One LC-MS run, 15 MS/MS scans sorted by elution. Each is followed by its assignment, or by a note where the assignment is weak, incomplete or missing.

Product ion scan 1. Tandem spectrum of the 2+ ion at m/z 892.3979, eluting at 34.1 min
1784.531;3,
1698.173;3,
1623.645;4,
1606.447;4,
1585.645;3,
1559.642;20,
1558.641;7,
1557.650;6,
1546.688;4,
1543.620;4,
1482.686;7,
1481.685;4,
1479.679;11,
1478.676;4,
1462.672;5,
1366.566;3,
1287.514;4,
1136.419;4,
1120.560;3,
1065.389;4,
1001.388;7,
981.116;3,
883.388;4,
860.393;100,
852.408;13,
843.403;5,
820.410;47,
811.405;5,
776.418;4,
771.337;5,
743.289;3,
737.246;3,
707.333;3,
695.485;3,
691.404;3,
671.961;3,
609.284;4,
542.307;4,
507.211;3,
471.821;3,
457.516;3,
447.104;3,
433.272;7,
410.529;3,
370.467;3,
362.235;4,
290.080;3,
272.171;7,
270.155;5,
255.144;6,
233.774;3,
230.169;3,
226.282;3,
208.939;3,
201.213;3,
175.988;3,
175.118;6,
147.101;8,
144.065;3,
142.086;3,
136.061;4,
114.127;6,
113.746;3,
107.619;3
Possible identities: {"(tmtpro)-GASQAGM(ox)TGY(ph)GMPR": 0.85}
Modifications: a TMTpro tag on the N-terminus, oxidation on M7 and phosphorylation on Y10
Error: +3.2 ppm
Observed mass: 1782.781 Da
Peak identities: {"175.118": "y1", "255.144": "y2-NH3", "272.171": "y2", "362.235": "b1", "433.272": "b2", "776.418": "b6", "843.403": "prec-H3PO4^2+", "860.393": "prec-CH4SO^2+", "883.388": "prec-H2O^2+", "1001.388": "y9-CH4SO", "1065.389": "y9", "1136.419": "y10", "1287.514": "y12-CH4SO"}

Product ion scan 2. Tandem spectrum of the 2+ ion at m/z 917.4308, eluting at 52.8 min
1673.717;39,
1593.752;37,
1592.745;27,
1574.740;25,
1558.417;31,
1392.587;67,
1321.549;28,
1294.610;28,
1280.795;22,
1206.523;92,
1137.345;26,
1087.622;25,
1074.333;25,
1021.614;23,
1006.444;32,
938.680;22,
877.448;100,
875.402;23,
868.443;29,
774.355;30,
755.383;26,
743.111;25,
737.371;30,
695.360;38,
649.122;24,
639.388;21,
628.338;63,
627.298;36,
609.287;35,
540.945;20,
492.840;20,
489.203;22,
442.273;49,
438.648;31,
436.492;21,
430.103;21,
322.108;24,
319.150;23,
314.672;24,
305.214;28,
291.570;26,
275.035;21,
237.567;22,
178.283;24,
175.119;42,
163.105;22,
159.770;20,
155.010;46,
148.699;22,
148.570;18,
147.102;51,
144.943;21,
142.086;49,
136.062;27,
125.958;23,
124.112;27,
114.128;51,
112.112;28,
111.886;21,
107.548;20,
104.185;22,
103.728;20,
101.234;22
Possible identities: {"(tmtpro)-HADAEMTGY(ph)VVTR": 0.99}
Modifications: a TMTpro tag on the N-terminus and phosphorylation on Y9
Error: +1.0 ppm
From protein: Mitogen-activated protein kinase 13 (MAPK13, O15264)
Taxon: Homo sapiens
Observed mass: 1832.847 Da
Peak identities: {"175.119": "y1", "305.214": "cleaved tag", "442.273": "b1", "628.338": "b3", "774.355": "y6", "868.443": "prec-H3PO4^2+", "875.402": "y7", "1006.444": "y8", "1206.523": "y10", "1321.549": "y11", "1392.587": "y12"}

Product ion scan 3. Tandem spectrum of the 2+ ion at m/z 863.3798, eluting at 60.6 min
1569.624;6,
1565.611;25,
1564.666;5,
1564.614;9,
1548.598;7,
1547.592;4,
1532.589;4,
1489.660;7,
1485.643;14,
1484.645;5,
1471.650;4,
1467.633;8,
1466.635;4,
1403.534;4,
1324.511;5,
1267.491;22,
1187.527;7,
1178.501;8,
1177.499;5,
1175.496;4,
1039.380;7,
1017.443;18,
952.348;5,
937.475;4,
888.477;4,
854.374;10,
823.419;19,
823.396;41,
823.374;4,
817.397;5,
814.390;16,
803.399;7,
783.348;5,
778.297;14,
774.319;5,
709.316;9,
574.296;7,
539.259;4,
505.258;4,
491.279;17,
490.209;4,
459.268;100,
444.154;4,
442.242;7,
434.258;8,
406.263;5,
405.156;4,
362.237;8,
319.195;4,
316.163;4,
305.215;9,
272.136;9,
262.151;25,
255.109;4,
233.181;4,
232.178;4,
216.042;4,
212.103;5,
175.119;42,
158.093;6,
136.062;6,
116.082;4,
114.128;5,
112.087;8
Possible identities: {"(tmtpro)-EC(cam)DY(ph)SIDGINR": 0.99}
Modifications: a TMTpro tag on the N-terminus, carbamidomethylation on C2 and phosphorylation on Y4
Error: +2.8 ppm
From protein: Talin-2 (TLN2, Q9Y4G6)
Taxon: Homo sapiens
Observed mass: 1724.745 Da
Peak identities: {"112.087": "R-NH3 immonium", "158.093": "y1-NH3", "175.119": "y1", "216.042": "Y(ph) immonium", "272.136": "y2-NH3", "305.215": "cleaved tag", "406.263": "a1", "434.258": "b1", "442.242": "y4-NH3", "444.154": "internal Y(ph)SI", "459.268": "y4", "574.296": "y5", "709.316": "b3", "814.390": "prec-H3PO4^2+", "854.374": "prec-H2O^2+", "952.348": "b4", "1017.443": "y8", "1039.380": "b5", "1267.491": "b7", "1324.511": "b8"}

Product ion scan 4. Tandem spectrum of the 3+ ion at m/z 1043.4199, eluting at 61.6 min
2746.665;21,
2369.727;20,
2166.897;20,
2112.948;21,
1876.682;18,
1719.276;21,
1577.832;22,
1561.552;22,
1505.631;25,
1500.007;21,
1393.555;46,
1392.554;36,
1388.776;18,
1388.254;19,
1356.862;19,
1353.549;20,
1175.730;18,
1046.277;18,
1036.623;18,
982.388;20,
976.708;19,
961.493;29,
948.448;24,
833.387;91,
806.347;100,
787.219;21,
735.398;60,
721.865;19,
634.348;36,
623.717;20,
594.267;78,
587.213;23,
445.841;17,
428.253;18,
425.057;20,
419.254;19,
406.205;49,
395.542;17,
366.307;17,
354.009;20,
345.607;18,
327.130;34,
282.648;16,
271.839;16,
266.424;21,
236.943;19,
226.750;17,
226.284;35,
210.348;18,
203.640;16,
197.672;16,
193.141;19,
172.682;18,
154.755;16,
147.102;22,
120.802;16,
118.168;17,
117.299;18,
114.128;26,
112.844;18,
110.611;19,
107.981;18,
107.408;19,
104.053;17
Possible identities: {"(tmtpro)-QNSTPESDY(ph)DNTPNDMEPDGMGSSR": 0.85}
Modifications: a TMTpro tag on the N-terminus and phosphorylation on Y9
Error: +1.1 ppm
From protein: ARF GTPase-activating protein GIT2 (GIT2, Q14161)
Taxon: Homo sapiens
Observed mass: 3127.238 Da
Peak identities: {"104.053": "M immonium", "327.130": "internal PND", "406.205": "y4", "587.213": "internal PNDME", "594.267": "y6", "634.348": "b3", "735.398": "b4", "787.219": "internal PESDY(ph)D", "806.347": "y8", "961.493": "b6", "1392.554": "y13", "1393.555": "y13 isotope"}

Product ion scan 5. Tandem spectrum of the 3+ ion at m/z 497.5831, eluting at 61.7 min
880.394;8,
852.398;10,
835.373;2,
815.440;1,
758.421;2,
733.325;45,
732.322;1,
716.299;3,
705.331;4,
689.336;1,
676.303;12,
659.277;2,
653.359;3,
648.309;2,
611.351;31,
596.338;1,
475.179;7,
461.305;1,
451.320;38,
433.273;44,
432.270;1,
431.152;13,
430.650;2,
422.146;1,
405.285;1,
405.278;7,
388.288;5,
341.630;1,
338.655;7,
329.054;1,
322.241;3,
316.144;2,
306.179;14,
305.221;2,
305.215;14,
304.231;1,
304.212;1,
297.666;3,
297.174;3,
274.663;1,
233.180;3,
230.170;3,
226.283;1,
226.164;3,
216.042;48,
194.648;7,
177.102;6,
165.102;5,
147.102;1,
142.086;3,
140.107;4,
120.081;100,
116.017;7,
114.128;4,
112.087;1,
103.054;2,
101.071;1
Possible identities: {"(tmtpro)-QY(ph)NLQERR": 0.60}
Observed mass: 1489.727 Da
Peak identities: {"101.071": "Q immonium", "112.087": "R-NH3 immonium", "216.042": "Y(ph) immonium", "305.215": "cleaved tag", "405.278": "a1", "433.273": "b1", "648.309": "a2", "659.277": "b2-NH3", "676.303": "b2", "815.440": "y6"}

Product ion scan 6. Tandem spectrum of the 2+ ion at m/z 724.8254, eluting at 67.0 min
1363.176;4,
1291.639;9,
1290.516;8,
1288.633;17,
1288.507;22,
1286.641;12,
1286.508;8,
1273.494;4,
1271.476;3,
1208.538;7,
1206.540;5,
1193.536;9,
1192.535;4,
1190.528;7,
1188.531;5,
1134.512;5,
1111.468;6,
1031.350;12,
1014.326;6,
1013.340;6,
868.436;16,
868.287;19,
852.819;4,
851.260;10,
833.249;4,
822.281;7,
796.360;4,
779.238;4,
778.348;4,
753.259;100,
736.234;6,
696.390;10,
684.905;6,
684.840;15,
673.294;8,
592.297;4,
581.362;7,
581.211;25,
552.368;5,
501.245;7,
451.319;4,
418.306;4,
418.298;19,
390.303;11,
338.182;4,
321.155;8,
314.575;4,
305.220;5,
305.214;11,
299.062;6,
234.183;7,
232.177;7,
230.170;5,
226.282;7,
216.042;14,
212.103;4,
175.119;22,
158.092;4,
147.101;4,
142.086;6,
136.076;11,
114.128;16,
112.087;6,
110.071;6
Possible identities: {"(tmtpro)-IYET(ph)T(ph)TTR": 0.20, "(tmtpro)-IYETT(ph)TT(ph)R": 0.15, "(tmtpro)-IYET(ph)TTT(ph)R": 0.15, "(tmtpro)-IYETT(ph)T(ph)TR": 0.10}
Observed mass: 1447.636 Da
Peak identities (best match): {"112.087": "R-NH3 immonium", "136.076": "Y immonium", "158.092": "y1-NH3", "175.119": "y1", "305.214": "cleaved tag", "390.303": "a1", "418.298": "b1", "581.362": "b2", "851.260": "y6-NH3", "868.287": "y6", "1013.340": "y7-H2O", "1014.326": "y7-NH3", "1031.350": "y7"}

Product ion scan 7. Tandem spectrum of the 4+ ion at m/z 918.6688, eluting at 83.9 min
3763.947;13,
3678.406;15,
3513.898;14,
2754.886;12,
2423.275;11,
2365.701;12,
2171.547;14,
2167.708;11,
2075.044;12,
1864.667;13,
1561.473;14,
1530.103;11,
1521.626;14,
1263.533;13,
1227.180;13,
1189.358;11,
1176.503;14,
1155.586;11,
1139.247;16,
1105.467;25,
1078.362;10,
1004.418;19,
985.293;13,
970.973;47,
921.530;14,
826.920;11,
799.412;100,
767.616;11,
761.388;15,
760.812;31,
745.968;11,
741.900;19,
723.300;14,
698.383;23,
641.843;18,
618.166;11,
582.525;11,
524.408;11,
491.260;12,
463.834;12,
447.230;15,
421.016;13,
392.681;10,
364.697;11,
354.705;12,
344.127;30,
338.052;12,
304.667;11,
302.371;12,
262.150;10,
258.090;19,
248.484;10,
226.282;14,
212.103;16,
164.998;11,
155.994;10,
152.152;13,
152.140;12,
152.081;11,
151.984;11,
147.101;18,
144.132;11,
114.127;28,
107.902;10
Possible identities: {"(tmtpro)-EDGK(tmtpro)EDISDPMDPNPC(cam)SATY(ph)SNLGQSR": 0.99}
Modifications: a TMTpro tag on the N-terminus, a TMTpro tag on K4, carbamidomethylation on C16 and phosphorylation on Y20
Error: +1.3 ppm
From protein: Inactive tyrosine-protein kinase PEAK1 (PEAK1, Q9H792)
Taxon: Homo sapiens
Observed mass: 3670.646 Da
Peak identities: {"262.150": "y2", "344.127": "internal DPM", "447.230": "y4", "641.843": "b6^2+", "698.383": "b7^2+", "741.900": "b8^2+", "760.812": "y13^2+", "761.388": "y7", "799.412": "b9^2+", "970.973": "b12^2+", "1004.418": "y8", "1105.467": "y9", "1176.503": "y10", "1263.533": "y11"}

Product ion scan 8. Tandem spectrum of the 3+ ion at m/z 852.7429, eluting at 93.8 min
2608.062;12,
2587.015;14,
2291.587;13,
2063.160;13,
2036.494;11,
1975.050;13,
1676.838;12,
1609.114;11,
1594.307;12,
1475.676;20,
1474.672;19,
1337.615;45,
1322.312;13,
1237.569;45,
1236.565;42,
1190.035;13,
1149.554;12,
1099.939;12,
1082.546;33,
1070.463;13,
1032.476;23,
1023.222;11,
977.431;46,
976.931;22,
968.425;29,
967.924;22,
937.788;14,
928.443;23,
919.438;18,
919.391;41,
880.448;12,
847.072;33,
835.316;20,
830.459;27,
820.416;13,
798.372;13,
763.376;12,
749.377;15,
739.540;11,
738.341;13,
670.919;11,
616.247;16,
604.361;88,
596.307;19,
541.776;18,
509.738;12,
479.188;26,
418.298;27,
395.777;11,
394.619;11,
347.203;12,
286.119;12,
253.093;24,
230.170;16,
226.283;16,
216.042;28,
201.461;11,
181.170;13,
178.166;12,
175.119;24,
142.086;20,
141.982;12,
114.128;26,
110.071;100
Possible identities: {"(tmtpro)-IADPEHDHTGFLTEY(ph)VATR": 0.99}
Modifications: a TMTpro tag on the N-terminus and phosphorylation on Y15
Error: +2.0 ppm
From protein: Mitogen-activated protein kinase 3 (MAPK3, P27361)
Taxon: Homo sapiens
Observed mass: 2555.207 Da
Peak identities: {"110.071": "H immonium", "175.119": "y1", "216.042": "Y(ph) immonium", "253.093": "internal HD", "347.203": "y3", "418.298": "b1", "479.188": "internal DPEH", "541.776": "b7^2+", "604.361": "b3", "616.247": "internal PEHDH", "830.459": "b5", "847.072": "prec-NH3^3+", "919.391": "y7", "967.924": "y16-H2O^2+", "968.425": "y16-NH3^2+", "976.931": "y16^2+", "977.431": "y16^2+ isotope", "1032.476": "y8", "1082.546": "b7", "1236.565": "y10", "1237.569": "y10 isotope", "1337.615": "y11", "1474.672": "y12", "1475.676": "y12 isotope"}

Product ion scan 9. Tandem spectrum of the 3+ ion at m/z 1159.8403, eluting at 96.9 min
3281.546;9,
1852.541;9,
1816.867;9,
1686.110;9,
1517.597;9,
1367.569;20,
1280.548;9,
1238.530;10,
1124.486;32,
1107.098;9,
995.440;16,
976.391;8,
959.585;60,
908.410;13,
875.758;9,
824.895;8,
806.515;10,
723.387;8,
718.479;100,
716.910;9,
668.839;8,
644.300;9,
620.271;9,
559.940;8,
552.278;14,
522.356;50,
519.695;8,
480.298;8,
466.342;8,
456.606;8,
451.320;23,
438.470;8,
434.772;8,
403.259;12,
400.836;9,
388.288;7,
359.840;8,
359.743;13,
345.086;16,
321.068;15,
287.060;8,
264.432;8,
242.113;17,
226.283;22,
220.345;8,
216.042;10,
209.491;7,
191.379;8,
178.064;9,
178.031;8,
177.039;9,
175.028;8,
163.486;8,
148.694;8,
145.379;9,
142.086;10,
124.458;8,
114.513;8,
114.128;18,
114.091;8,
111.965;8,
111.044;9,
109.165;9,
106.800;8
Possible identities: {"(tmtpro)-C(cam)SPSGDSEGGEY(ph)C(cam)SILDC(cam)C(cam)PGSPVAK(tmtpro)": 0.75, "(tmtpro)-C(cam)SPSGDSEGGEYC(cam)S(ph)ILDC(cam)C(cam)PGSPVAK(tmtpro)": 0.10}
From protein: Inactive tyrosine-protein kinase PRAG1 (PRAG1, Q86YV5)
Taxon: Homo sapiens
Observed mass: 3476.499 Da
Peak identities (best match): {"216.042": "Y(ph) immonium", "242.113": "internal PSG", "321.068": "internal C(cam)C(cam)", "359.743": "y4^2+", "403.259": "y5^2+", "451.320": "y1", "480.298": "y7^2+", "522.356": "y2", "552.278": "b2", "718.479": "y4", "908.410": "b6", "959.585": "y7", "995.440": "b7", "1124.486": "b8", "1238.530": "b10", "1367.569": "b11"}

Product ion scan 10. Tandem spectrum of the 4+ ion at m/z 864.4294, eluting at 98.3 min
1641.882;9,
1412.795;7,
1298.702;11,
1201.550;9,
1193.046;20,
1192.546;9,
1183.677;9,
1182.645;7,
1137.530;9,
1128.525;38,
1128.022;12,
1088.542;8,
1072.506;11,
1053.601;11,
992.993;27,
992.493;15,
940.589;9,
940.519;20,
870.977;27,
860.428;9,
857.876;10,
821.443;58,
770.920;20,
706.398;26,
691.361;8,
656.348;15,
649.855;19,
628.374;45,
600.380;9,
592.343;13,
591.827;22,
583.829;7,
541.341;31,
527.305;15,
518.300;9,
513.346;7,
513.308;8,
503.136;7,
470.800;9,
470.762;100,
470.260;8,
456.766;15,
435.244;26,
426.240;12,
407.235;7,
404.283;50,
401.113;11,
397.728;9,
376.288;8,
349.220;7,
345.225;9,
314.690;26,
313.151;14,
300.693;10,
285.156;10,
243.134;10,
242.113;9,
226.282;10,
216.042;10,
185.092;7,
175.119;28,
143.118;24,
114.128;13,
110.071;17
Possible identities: {"(tmtpro)-VHSPSGALEEC(cam)Y(ph)VTEIDQDK(tmtpro)YAVR": 0.99}
Modifications: a TMTpro tag on the N-terminus, carbamidomethylation on C11, phosphorylation on Y12 and a TMTpro tag on K20
Error: +3.2 ppm
From protein: Filamin-A (FLNA, P21333)
Taxon: Homo sapiens
Observed mass: 3453.688 Da
Peak identities: {"110.071": "H immonium", "175.119": "y1", "185.092": "internal SP", "216.042": "Y(ph) immonium", "242.113": "internal PSG", "243.134": "internal LE", "313.151": "internal PSGA", "314.690": "b3^2+", "345.225": "y3", "376.288": "a1", "397.728": "b5-H2O^2+", "404.283": "b1", "426.240": "b6-H2O^2+", "435.244": "b6^2+", "470.762": "b7^2+", "470.800": "y5^2+", "503.136": "internal C(cam)Y(ph)V", "513.346": "a2", "518.300": "b8-H2O^2+", "527.305": "b8^2+", "541.341": "b2", "583.829": "y7-NH3^2+", "591.827": "b9^2+", "592.343": "y7^2+", "600.380": "a3", "628.374": "b3", "649.855": "y8^2+", "656.348": "b10^2+", "706.398": "y9^2+", "770.920": "y10^2+", "821.443": "y11^2+", "857.876": "b12^2+", "870.977": "y12^2+", "940.519": "b7", "940.589": "y5", "992.493": "y13^2+", "992.993": "y13^2+ isotope", "1053.601": "b8", "1072.506": "y14^2+", "1128.022": "y15-H2O^2+", "1128.525": "y15-NH3^2+", "1182.645": "b9", "1183.677": "y7", "1192.546": "y16-H2O^2+", "1193.046": "y16-NH3^2+", "1201.550": "y16^2+", "1298.702": "y8", "1641.882": "y11"}

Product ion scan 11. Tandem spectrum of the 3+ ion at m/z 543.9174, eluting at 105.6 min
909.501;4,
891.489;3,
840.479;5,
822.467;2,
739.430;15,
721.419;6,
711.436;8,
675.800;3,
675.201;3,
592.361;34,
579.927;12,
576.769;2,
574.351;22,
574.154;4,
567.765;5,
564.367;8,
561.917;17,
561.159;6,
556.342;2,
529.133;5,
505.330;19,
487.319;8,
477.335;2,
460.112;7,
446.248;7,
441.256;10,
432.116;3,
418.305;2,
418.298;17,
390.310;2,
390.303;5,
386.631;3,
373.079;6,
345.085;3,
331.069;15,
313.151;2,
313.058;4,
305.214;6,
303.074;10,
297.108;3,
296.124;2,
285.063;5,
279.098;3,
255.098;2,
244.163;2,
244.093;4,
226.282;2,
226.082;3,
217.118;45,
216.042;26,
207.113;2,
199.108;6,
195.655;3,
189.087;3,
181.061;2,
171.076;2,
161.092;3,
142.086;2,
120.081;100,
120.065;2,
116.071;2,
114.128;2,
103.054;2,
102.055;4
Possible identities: {"(tmtpro)-LSSFTSY(ph)ENPT": 0.90, "(tmtpro)-LSSFTS(ph)YENPT": 0.10}
Modifications: a TMTpro tag on the N-terminus and phosphorylation on Y7
Error: +0.5 ppm
From protein: Protein-tyrosine kinase 6 (PTK6, Q13882)
Taxon: Homo sapiens
Observed mass: 1628.730 Da
Peak identities (best match): {"102.055": "y1-H2O", "120.065": "y1", "120.081": "F immonium", "161.092": "internal TS-CO", "171.076": "internal TS-H2O", "189.087": "internal TS", "199.108": "y2-H2O", "216.042": "Y(ph) immonium", "217.118": "y2", "226.082": "internal EN-H2O", "244.093": "internal EN", "303.074": "internal SY(ph)-CO", "305.214": "cleaved tag", "313.058": "internal SY(ph)-H2O", "313.151": "y3-H2O", "331.069": "internal SY(ph)", "345.085": "internal Y(ph)E-CO", "373.079": "internal Y(ph)E", "390.303": "a1", "418.298": "b1", "432.116": "internal TSY(ph)", "460.112": "internal SY(ph)E", "477.335": "a2", "487.319": "b2-H2O", "505.330": "b2", "561.159": "internal TSY(ph)E", "564.367": "a3", "574.154": "internal SY(ph)EN", "574.351": "b3-H2O", "592.361": "b3", "711.436": "a4", "721.419": "b4-H2O", "739.430": "b4", "822.467": "b5-H2O", "840.479": "b5", "909.501": "b6-H2O"}

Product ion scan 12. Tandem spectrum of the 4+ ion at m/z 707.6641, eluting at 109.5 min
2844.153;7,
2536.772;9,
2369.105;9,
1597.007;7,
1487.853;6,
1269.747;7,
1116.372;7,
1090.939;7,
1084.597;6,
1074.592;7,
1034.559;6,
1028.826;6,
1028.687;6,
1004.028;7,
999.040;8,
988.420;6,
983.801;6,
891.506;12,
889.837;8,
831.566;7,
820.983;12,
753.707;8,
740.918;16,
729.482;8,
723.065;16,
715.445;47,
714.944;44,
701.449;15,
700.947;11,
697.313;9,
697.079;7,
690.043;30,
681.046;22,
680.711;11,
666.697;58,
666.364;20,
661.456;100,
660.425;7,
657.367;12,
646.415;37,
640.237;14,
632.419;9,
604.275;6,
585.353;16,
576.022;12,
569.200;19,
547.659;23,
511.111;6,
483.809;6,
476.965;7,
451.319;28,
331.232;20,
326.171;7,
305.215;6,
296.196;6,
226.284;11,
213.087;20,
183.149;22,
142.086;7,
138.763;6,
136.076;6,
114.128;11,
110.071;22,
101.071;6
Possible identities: {"(tmtpro)-IEIAQK(tmtpro)HPDIY(ph)AVPIK(tmtpro)": 0.99}
Modifications: a TMTpro tag on the N-terminus, a TMTpro tag on K6, phosphorylation on Y11 and a TMTpro tag on K16
Error: +1.5 ppm
From protein: Tight junction protein 2 (TJP2, Q9UDY2)
Taxon: Homo sapiens
Observed mass: 2826.627 Da
Peak identities: {"101.071": "Q immonium", "110.071": "H immonium", "136.076": "Y immonium", "213.087": "internal PD", "305.215": "cleaved tag", "326.171": "internal PDI", "331.232": "y3^2+", "451.319": "y1", "476.965": "b7^3+", "547.659": "b9^3+", "569.200": "internal PDIY(ph)", "585.353": "b10^3+", "640.237": "internal PDIY(ph)A", "646.415": "b6^2+", "660.425": "b3", "661.456": "y3", "666.364": "b11^3+", "690.043": "b12^3+", "714.944": "b7^2+", "715.445": "b7^2+ isotope", "723.065": "b13^3+", "820.983": "b9^2+", "831.566": "y5", "999.040": "b11^2+", "1034.559": "b12^2+", "1074.592": "y6"}

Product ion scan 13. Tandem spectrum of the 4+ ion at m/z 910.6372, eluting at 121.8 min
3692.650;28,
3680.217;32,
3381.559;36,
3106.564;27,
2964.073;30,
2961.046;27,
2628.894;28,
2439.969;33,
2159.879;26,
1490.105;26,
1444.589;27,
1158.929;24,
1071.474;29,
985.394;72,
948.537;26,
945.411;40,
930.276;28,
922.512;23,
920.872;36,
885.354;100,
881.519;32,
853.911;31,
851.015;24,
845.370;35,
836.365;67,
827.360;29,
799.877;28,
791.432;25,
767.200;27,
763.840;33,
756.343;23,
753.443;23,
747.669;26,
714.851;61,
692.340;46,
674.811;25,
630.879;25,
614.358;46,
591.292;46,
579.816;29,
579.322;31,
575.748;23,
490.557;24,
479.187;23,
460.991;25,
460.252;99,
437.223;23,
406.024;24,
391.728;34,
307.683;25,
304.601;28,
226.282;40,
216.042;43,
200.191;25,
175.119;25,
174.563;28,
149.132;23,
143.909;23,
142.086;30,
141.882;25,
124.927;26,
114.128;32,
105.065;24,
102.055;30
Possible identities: {"(tmtpro)-THAVS(ph)VSETDDY(ph)AEIIDEEDTYTMPSTR": 0.95}
Modifications: a TMTpro tag on the N-terminus, phosphorylation on S5 and phosphorylation on Y12
Error: -0.7 ppm
From protein: Focal adhesion kinase 1 (PTK2, Q05397)
Taxon: Homo sapiens
Observed mass: 3638.520 Da
Peak identities: {"102.055": "E immonium", "175.119": "y1", "216.042": "Y(ph) immonium", "307.683": "b3^2+", "391.728": "b5-H3PO4^2+", "460.252": "y4", "591.292": "y5", "614.358": "b3", "692.340": "y6", "714.851": "b11-H3PO4^2+", "763.840": "b11^2+", "836.365": "b12-H3PO4^2+", "881.519": "b6-H3PO4", "885.354": "b12^2+", "920.872": "b13^2+", "985.394": "b14^2+", "1071.474": "y9", "1444.589": "y12"}

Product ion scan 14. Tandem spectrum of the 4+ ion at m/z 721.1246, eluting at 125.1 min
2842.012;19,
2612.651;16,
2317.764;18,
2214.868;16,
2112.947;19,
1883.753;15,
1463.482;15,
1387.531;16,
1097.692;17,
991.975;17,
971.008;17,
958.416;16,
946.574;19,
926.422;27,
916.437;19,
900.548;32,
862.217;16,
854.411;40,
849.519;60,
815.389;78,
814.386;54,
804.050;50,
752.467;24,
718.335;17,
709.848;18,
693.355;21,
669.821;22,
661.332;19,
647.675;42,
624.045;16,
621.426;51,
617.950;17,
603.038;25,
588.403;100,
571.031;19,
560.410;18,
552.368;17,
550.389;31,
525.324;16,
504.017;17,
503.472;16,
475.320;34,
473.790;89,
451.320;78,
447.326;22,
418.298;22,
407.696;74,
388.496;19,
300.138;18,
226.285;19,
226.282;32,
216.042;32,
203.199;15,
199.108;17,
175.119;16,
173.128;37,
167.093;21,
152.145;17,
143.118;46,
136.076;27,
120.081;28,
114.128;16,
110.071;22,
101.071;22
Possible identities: {"(tmtpro)-GLLPSQY(ph)GQEVYDTPPMAVK(tmtpro)": 0.60, "(tmtpro)-GLLPSQYGQEVY(ph)DTPPMAVK(tmtpro)": 0.25}
From protein: Breast cancer anti-estrogen resistance protein 1 (BCAR1, P56945)
Taxon: Homo sapiens
Observed mass: 2880.469 Da
Peak identities (best match): {"101.071": "Q immonium", "136.076": "Y immonium", "216.042": "Y(ph) immonium", "300.138": "internal PMA", "447.326": "a2", "451.320": "y1", "473.790": "y6^2+", "475.320": "b2", "550.389": "y2", "560.410": "a3", "588.403": "b3", "621.426": "y3", "752.467": "y4", "849.519": "y5", "900.548": "b6", "946.574": "y6"}

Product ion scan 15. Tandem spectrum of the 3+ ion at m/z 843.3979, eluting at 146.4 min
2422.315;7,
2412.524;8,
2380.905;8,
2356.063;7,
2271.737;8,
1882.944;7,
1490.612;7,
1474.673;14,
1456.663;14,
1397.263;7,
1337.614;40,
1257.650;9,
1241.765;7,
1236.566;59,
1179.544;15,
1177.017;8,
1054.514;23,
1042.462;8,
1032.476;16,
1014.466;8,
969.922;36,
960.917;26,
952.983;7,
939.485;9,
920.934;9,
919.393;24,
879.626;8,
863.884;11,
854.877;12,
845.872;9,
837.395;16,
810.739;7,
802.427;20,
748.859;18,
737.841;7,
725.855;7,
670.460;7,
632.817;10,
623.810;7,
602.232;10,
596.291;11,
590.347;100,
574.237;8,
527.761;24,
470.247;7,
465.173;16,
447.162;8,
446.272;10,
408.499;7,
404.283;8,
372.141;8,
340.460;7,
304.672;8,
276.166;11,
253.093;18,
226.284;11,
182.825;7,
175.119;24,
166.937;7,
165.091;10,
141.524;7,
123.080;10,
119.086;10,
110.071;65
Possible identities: {"(tmtpro)-VADPDHDHTGFLTEY(ph)VATR": 0.99}
Modifications: a TMTpro tag on the N-terminus and phosphorylation on Y15
Error: +0.5 ppm
From protein: Mitogen-activated protein kinase 1 (MAPK1, P28482)
Taxon: Homo sapiens
Observed mass: 2527.172 Da
Peak identities: {"110.071": "H immonium", "175.119": "y1", "253.093": "internal DH", "276.166": "y2", "404.283": "b1", "446.272": "y4", "465.173": "internal DPDH", "470.247": "b6^2+", "527.761": "b7^2+", "590.347": "b3", "596.291": "b8^2+", "602.232": "internal PDHDH", "737.841": "y12^2+", "748.859": "b11^2+", "802.427": "b5", "810.739": "prec-H3PO4^3+", "837.395": "prec-H2O^3+", "854.877": "y14-H2O^2+", "863.884": "y14^2+", "919.393": "y7", "939.485": "b6", "960.917": "y16-H2O^2+", "969.922": "y16^2+", "1014.466": "y8-H2O", "1032.476": "y8", "1054.514": "b7", "1179.544": "y9", "1236.566": "y10", "1337.614": "y11", "1456.663": "y12-H2O", "1474.673": "y12"}

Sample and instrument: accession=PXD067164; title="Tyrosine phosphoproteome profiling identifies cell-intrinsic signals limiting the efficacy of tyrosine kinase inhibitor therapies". The specimen is from Homo sapiens. Tyrosine phosphoproteome profiling of tyrosine kinase-driven non-small cell lung cancer cell lines that are tolerant or sensitive to genotype-matched kinase inhibitors (MET, ALK, EGFR), comparing basal and inhibitor-treated phosphotyrosine signaling. Each run is one TMTpro multiplex combining several cell lines and treatment conditions for one driver kinase. Experimental condition: material: cultured cancer cells; medium: RPMI-1640 with 10% FBS; extract: phosphotyrosine peptide immunoprecipitation then Fe-NTA enrichment. Protein cleavage by trypsin. Spectra were acquired by HCD fragmentation; the instrument was Orbitrap Exploris 480.